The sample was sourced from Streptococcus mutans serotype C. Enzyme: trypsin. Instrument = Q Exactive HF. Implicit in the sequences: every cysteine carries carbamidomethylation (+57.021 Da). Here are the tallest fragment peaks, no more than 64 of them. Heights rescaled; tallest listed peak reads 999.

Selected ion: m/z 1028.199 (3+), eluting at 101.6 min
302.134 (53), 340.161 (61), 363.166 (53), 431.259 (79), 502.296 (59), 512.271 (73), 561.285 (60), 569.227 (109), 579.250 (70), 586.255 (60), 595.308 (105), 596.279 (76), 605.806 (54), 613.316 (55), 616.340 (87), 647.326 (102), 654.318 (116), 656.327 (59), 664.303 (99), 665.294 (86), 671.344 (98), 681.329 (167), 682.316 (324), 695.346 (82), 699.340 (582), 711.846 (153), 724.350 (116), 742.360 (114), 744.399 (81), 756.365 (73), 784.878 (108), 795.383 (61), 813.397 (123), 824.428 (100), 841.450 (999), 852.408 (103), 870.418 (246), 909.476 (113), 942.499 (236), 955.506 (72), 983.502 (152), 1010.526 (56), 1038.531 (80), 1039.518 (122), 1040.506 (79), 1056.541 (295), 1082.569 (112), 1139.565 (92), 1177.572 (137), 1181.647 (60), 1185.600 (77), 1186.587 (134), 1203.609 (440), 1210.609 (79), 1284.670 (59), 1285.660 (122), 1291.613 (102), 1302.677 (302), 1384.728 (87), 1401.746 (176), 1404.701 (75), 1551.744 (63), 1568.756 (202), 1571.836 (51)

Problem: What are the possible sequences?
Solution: AGAGTNNIPITEATEAGIVVFNTPGANANAVK
Match confidence: 99%
Also possible: none

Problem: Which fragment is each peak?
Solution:
m/z 841.450: y9
m/z 699.340: b8
m/z 1203.609: y12
m/z 682.316: b8-NH3
m/z 1302.677: y13
m/z 1056.541: y11
m/z 942.499: y10
m/z 1568.756: b17
m/z 1401.746: y14
m/z 681.329: b8-H2O
m/z 1186.587: y12-NH3
m/z 1285.660: y13-NH3
m/z 1039.518: y11-NH3
m/z 909.476: b10
m/z 569.227: b7-NH3
m/z 824.428: y9-NH3
m/z 671.344: a8
m/z 1139.565: b12
m/z 1384.728: y14-NH3
m/z 616.340: y6
m/z 744.399: y8
m/z 1038.531: y11-H2O
m/z 1210.609: b13
m/z 431.259: y4
m/z 1185.600: y12-H2O
m/z 512.271: int. PITEA
m/z 340.161: b5-H2O
m/z 586.255: b7
m/z 502.296: y5
m/z 1284.670: y13-H2O
m/z 1010.526: b11
m/z 613.316: int. PITEAT
m/z 363.166: int. FNT
m/z 302.134: int. TEA